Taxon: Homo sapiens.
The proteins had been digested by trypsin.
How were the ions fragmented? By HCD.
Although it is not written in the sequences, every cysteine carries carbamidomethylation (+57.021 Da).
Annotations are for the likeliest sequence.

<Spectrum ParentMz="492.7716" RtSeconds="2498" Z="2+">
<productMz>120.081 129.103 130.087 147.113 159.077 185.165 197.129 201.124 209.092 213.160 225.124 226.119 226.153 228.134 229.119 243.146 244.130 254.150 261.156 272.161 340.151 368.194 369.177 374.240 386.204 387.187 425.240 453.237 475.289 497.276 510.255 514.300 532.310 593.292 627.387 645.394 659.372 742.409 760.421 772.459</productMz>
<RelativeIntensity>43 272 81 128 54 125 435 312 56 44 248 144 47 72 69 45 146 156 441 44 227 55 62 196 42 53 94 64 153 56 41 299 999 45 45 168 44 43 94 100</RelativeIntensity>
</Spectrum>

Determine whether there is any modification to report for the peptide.
Yes. Present: cyclisation to pyroglutamate on the N-terminus.

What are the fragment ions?
129.103,y1-H2O+
130.087,y1-NH3+
147.113,y1+
159.077,internal GT
197.129,a2+
201.124,internal LD-CO
225.124,b2+
228.134,internal LN
229.119,internal LD
243.146,y2-H2O+
244.130,y2-NH3+
254.150,internal LGT-H2O
261.156,y2+
272.161,internal LGT
340.151,b3+
374.240,y3+
386.204,internal GTLN
387.187,internal DLGT
425.240,a4+
453.237,b4+
475.289,y4+
510.255,b5+
514.300,y5-H2O+
532.310,y5+
593.292,b6-H2O+
627.387,y6-H2O+
645.394,y6+
742.409,y7-H2O+
760.421,y7+

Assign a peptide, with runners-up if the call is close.
[Gln->pyro-Glu]-QLDLGTLNK
Estimated confidence: confident, 99%

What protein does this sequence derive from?
DDB1- and CUL4-associated factor 12-like protein 2 (DCAF12L2, Q5VW00), residues 91 to 99.